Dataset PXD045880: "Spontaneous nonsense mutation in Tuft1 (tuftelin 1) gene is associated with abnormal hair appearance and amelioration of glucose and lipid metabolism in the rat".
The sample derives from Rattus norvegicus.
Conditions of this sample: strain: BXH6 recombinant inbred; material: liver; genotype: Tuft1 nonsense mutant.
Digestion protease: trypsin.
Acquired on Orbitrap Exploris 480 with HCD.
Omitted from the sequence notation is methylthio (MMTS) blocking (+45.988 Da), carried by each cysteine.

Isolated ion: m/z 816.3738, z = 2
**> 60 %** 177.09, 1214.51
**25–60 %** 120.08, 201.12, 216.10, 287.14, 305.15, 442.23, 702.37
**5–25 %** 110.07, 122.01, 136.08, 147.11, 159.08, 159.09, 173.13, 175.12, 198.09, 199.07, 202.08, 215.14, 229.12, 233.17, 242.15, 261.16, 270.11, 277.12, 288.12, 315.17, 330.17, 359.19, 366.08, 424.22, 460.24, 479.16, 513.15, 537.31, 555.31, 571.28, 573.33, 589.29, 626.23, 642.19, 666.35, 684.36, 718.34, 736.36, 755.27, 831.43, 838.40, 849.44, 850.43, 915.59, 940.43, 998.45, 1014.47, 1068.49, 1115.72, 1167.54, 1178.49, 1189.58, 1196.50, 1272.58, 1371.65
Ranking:
* LSGTTLEFCTDIQSA, near certain
Formula: C68H110N16O26S2; Theoretical neutral mass: 1630.7219 Da; Error: +6.9 ppm; Explained intensity: 65%; Bond coverage: 9 of 14; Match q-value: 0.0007; Taxon: Rattus norvegicus; Neutral mass: 1630.733 Da
Ions assigned:
mz,ion
120.08,immonium F
159.08,y2-H2O
173.13,a2
177.09,y2
198.09,int QS-H2O
201.12,b2
215.14,int TL
216.10,int QS
229.12,int DI
242.15,int IQ
277.12,int EF
287.14,y3-H2O
288.12,y3-NH3
305.15,y3
330.17,int TDI
359.19,b4
366.08,int CTD
442.23,b5-H2O
460.24,b5
479.16,int CTDI
513.15,int FCTD
555.31,b6-H2O
573.33,b6
684.36,b7-H2O
702.37,b7
831.43,b8-H2O
849.44,b8
1196.50,b11-H2O
1214.51,b11